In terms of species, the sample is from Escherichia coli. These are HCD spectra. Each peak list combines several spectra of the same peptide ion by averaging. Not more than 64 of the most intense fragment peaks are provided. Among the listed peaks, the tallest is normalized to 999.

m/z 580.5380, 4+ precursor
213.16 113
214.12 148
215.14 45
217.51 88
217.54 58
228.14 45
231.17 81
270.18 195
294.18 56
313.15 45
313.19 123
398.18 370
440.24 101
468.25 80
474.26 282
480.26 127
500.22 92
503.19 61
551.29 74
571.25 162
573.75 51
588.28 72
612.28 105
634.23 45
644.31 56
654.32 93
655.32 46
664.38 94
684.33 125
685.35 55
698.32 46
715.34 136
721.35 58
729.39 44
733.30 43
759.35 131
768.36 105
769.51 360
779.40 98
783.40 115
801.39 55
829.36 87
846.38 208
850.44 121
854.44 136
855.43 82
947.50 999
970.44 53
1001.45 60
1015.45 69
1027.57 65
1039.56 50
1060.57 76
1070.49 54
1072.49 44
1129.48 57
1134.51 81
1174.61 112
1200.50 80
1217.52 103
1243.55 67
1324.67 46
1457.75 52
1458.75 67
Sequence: VIGMENAMPW[Oxidation]NLPADLAWFK
Probability: 60%
Other possibilities: VIGMENAM[Oxidation]PWNLPADLAWFK - 30%; VIGMENAMP[Oxidation]WNLPADLAWFK - 5%
Same sequence; the site is what is uncertain.
Fragment matches, assuming the first:
- 947.50: y8
- 474.26: y8²⁺
- 846.38: b8
- 270.18: b3
- 715.34: b7
- 480.26: y3
- 850.44: y7
- 213.16: b2
- 1174.61: y10
- 779.40: y6
- 664.38: y5
- 654.32: int. PADLAW
- 829.36: b8-NH3
- 468.25: int. PADLA
- 1060.57: y9
- 551.29: y4
- 644.31: b6
- 294.18: y2
- 698.32: b7-NH3
- 228.14: int. NL